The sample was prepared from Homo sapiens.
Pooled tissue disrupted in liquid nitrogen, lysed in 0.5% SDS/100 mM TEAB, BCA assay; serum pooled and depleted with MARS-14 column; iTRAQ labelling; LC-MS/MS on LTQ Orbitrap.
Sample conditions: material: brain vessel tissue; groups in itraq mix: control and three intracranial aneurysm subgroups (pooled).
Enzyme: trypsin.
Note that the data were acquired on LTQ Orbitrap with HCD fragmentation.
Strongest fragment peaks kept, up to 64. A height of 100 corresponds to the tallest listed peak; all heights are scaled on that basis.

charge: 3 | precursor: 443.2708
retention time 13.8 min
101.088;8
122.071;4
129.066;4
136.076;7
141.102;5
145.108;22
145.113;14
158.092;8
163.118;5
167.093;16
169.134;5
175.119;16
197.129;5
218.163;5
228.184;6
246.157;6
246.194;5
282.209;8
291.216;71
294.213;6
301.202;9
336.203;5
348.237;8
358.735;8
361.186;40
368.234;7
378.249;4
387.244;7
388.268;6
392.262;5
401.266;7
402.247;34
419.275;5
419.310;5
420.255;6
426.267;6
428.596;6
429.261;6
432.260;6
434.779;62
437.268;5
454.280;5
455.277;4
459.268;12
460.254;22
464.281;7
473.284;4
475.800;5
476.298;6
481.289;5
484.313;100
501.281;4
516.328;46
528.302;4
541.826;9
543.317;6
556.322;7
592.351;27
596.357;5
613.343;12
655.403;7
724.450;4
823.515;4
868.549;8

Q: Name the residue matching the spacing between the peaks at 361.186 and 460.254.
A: The gap amounts to 99.068; the matching residue is valine (V) at residue mass 99.068.

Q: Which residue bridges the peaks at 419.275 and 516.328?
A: The difference is 97.053, which corresponds to proline (P), residue mass 97.053.

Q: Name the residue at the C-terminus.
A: K (lysine).

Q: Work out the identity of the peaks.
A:
145.108,whole tag
169.134,VP-CO internal
197.129,VP internal
218.163,a_1
246.157,b_1
291.216,y_1
361.186,b_2
401.266,y_2-H2O
402.247,y_2-NH3
419.275,y_2
426.267,y_6-NH3²⁺
432.260,a_3
434.779,y_6²⁺
437.268,prec-H2O³⁺
460.254,b_3
475.800,y_7-NH3²⁺
476.298,y_7-NH3²⁺ isotope
481.289,VRPQ internal
484.313,y_7²⁺
516.328,y_3
541.826,y_8²⁺
655.403,y_4-NH3
868.549,y_6

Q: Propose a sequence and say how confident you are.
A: [iTRAQ4plex]-TDVPVRPQK[iTRAQ4plex]
Match probability: 0.99

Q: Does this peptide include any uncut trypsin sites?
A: No.

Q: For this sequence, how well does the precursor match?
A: m/z calculated: 443.2694. Resulting error: +3.2 ppm.